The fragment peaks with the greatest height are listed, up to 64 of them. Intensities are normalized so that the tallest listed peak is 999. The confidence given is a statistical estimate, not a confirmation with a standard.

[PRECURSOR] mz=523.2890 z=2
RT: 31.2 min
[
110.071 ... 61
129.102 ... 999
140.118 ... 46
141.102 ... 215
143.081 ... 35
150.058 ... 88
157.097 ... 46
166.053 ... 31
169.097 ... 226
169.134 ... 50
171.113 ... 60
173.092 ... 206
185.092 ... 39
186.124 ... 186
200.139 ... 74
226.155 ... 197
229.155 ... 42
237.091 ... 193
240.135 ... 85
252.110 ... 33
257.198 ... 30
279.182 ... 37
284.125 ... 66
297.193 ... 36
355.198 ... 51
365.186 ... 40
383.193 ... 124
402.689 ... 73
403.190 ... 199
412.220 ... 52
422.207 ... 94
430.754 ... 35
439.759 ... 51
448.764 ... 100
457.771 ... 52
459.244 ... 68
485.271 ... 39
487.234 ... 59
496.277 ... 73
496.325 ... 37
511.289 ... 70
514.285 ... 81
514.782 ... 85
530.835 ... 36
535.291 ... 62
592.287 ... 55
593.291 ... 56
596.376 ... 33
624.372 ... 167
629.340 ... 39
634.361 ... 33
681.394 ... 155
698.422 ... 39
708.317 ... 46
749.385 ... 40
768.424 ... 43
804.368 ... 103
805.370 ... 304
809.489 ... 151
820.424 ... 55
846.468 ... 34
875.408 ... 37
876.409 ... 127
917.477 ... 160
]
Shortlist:
* KPADVIGKSM (prob. 0.99)
Modified residues: none | Formula: C45H80N12O14S | Precursor mass error: -0.3 ppm | Matched intensity: 37% | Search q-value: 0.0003 | Observed mass: 1044.563 Da
Peak assignments: [(150.058, "y1 +M"), (237.091, "y2 +S"), (365.186, "y3 +K"), (422.207, "y4 +G"), (535.291, "y5 +I"), (634.361, "y6 +V"), (749.385, "y7 +D"), (820.424, "y8 +A"), (917.477, "y9 +P"), (459.244, "y9++"), (226.155, "b2 +KP"), (297.193, "b3 +A"), (412.220, "b4 +D"), (511.289, "b5 +V"), (624.372, "b6 +I"), (681.394, "b7 +G"), (809.489, "b8 +K"), (448.764, "b9++ +S"), (279.182, "b3-H2O"), (439.759, "b9-H2O++"), (596.376, "a6"), (514.285, "precursor-H2O++"), (514.782, "precursor-NH3++"), (284.125, "int PAD"), (383.193, "int PADV"), (496.277, "int PADVI")]

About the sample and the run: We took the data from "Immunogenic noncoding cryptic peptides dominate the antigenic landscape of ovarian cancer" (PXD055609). Organism: Homo sapiens. Sample conditions: clinical group: metastatic ovarian cancer; extract: HLA class I immunopeptidome. The peptides under study were measured in the absence of a protease digestion step. For these measurements the instrument was Orbitrap Eclipse and fragmentation was done by HCD.